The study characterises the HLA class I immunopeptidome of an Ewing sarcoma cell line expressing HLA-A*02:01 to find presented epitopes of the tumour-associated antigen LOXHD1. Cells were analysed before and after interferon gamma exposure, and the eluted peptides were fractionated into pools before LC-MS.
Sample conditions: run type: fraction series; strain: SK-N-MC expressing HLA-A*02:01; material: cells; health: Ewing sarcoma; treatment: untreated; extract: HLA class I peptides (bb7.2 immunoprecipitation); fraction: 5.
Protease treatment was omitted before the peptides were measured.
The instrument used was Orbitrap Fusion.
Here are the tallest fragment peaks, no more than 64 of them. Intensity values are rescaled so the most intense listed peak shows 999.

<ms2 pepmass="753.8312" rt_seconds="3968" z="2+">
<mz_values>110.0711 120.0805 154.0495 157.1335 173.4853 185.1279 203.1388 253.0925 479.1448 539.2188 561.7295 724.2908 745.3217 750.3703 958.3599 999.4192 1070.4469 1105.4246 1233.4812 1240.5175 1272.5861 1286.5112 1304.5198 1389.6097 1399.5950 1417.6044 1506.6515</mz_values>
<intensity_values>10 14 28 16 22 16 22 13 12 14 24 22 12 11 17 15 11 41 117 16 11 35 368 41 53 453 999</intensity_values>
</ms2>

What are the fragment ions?
y2 +LA	203.1388
y11	1272.5861
b4	479.1448
b8	958.3599
b9 +F	1105.4246
b10 +Q	1233.4812
b11 +A	1304.5198
b12 +L	1417.6044
y2-H2O	185.1279
b11-CH4SO	1240.5175
b11-H2O	1286.5112
b12-H2O	1399.5950
a12	1389.6097
precursor-NH3++	745.3217
precursor	1506.6515
HD internal	253.0925
immonium H	110.0711
immonium F	120.0805

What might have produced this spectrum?
SM(ox)DELNHDFQALA
Est. probability: 99%

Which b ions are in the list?
b4, b8, b9, b10, b11 and b12.

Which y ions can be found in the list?
y2 and y11.

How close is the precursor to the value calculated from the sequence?
Taking 753.8301 as the calculated m/z, the error equals +1.5 ppm.